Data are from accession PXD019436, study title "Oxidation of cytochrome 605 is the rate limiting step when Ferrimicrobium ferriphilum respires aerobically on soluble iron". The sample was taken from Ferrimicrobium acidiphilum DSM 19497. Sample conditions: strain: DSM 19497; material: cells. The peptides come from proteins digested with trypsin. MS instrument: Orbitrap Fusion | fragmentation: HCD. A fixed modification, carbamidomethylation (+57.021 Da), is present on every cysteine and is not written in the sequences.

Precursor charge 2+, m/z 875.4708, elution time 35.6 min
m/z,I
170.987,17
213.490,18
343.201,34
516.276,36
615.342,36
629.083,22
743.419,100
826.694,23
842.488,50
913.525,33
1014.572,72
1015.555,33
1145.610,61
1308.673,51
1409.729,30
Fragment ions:
343.20	internal-VAAT
743.42	y8
842.49	y9
913.53	y10
1014.57	y11
1145.61	y12
1308.67	y13
1409.73	y14
First choice: VVAATYMTAVGAVGGQVR (probable, 90%)
Theoretical neutral mass: 1748.9243 Da
Error: +1.5 ppm
Explained intensity: 70%
Bond coverage: 7 of 17
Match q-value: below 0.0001
Protein's organism: Ferrimicrobium acidiphilum
Residues whose order the peaks leave open: V1-A4, G11-R18